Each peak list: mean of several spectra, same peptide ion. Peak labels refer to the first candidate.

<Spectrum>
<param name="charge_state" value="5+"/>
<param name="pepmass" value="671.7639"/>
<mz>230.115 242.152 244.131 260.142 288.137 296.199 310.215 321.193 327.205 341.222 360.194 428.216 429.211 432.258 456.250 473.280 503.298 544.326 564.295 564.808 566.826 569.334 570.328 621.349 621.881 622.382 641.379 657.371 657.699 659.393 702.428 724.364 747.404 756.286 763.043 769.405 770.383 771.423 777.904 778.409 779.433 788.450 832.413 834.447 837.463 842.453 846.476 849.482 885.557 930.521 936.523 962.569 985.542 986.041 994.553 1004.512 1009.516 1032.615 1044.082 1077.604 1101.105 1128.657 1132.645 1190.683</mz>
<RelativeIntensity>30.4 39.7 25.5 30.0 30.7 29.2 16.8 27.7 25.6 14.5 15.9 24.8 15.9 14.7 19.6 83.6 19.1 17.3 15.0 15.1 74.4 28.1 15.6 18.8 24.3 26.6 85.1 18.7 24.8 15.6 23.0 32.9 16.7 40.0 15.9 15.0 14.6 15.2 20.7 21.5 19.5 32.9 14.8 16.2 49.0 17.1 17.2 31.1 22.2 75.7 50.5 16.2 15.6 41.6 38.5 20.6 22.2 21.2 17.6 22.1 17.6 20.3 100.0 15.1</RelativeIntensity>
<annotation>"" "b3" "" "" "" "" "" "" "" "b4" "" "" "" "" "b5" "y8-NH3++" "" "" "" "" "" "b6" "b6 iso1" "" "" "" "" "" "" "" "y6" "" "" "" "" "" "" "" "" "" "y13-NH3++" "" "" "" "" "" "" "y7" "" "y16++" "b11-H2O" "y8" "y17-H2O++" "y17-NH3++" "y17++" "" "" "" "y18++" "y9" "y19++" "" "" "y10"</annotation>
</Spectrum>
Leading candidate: AGLVDILGASGAENVQGEVQQKLDLFANEKLK
Conf.: 90%
Elemental formula: C147H244N40O49
Source protein: Fructose-1,6-bisphosphatase class 1 (fbp, P0A993)
Position in protein: 43-74
Species: Escherichia coli
Residues the ladder does not order: A1-L3, L7-E13, G17-K22, A27-K32

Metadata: The material is from Escherichia coli. Fragmentation = HCD.